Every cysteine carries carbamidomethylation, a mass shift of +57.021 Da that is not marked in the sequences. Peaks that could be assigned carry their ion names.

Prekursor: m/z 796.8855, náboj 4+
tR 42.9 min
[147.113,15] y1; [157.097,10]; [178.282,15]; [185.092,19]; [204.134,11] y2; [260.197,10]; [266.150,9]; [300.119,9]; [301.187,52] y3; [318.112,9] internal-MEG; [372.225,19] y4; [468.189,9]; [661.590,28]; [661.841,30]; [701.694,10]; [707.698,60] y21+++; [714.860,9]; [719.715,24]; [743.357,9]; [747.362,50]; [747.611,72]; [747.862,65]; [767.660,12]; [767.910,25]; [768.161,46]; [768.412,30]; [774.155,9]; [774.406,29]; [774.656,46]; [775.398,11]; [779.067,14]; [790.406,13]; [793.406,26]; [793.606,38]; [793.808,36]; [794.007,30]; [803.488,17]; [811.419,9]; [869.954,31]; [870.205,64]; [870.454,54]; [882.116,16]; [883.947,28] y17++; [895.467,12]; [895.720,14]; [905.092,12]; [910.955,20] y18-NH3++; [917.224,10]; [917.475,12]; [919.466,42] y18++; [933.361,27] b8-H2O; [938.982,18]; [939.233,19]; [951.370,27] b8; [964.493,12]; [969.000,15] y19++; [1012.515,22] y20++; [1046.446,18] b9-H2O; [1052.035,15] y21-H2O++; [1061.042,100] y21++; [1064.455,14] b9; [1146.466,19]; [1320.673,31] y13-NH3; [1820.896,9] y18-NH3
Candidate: QWTSMMEGLPSVATQEANMHKN(deam)GAIVAPGK (65%); QWTSMMEGLPSVATQEAN(deam)MHKNGAIVAPGK (5%); something else (30%)
These differ only in where the modification sits.
Measured neutral mass: 3183.513 Da

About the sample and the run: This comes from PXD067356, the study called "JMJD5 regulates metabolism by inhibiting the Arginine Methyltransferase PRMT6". Species in the dataset: Homo sapiens and Mus musculus. Recorded for this sample: genotype: JMJD5 catalytically dead mutant. The enzyme used for digestion was trypsin. MS2 spectra: HCD, acquired on Orbitrap Fusion Lumos.